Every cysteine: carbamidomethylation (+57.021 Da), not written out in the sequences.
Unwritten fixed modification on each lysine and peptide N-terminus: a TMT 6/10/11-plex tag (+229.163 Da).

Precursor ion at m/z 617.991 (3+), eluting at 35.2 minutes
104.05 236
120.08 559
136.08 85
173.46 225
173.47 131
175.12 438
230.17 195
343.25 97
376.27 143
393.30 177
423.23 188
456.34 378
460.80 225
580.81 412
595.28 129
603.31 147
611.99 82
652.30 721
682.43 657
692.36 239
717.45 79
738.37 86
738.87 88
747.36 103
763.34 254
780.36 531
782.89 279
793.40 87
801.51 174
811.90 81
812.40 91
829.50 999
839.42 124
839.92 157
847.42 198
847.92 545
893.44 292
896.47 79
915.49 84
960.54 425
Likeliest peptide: no confident match
Neutral mass: 1850.951 Da

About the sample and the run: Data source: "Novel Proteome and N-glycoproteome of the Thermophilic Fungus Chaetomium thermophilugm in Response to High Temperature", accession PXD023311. Sample from Thermochaetoides thermophila. The digesting enzyme was trypsin. Instrument: Q Exactive Plus; fragmentation: HCD.